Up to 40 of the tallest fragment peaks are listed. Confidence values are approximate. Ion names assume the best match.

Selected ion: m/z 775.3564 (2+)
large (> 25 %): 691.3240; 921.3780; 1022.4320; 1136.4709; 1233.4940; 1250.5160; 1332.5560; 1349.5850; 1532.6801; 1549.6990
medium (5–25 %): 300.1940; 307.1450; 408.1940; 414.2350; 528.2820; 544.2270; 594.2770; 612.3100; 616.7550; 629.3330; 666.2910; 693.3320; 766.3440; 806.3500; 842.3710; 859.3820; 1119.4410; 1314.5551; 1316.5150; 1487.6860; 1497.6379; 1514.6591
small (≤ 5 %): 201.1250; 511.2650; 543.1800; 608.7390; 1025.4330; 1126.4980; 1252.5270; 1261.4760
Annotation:
mz,ion
307.1450,y(2) +C[+57.0215]K
408.1940,y(3) +T
594.2770,y(4) +W
691.3240,y(5) +P
806.3500,y(6) +D
921.3780,y(7) +D
1022.4320,y(8) +T
1136.4709,y(9) +N
1250.5160,y(10) +N
1349.5850,y(11) +V
201.1250,b(2) +SI
300.1940,b(3) +V
414.2350,b(4) +N
528.2820,b(5) +N
629.3330,b(6) +T
859.3820,b(8) +DD
1119.4410,y(9)-NH3
1233.4940,y(10)-NH3
616.7550,y(10)-H2O²⁺
1332.5560,y(11)-NH3
666.2910,y(11)-H2O²⁺
612.3100,b(6)-NH3
766.3440,p-H2O²⁺
1549.6990,p
Peptide: SIVNNTDDPWTC[+57.0215]K, probability 0.99
Modified residues: carbamidomethylation on C12; Formula: C65H100N18O24S; Theoretical neutral mass: 1548.6879 Da; Mass error: +6.7 ppm; Backbone bonds with an ion: 10 of 12; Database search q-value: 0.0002; Order not shown by the fragments: S1-I2, C12-K13

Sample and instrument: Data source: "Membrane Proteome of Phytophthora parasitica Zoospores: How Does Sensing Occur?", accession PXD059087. Species: Phytophthora nicotianae. The sample: material: zoospore flagella membrane fraction; time: zoospore stage; medium: V8 liquid medium, then 2% water agar for 7 days, zoospores released in water; extract: membrane-enriched (Mem-PER), SDS-PAGE gel band in-gel tryptic digest. The peptides result from digestion with trypsin. Analysis was carried out on timsTOF Pro.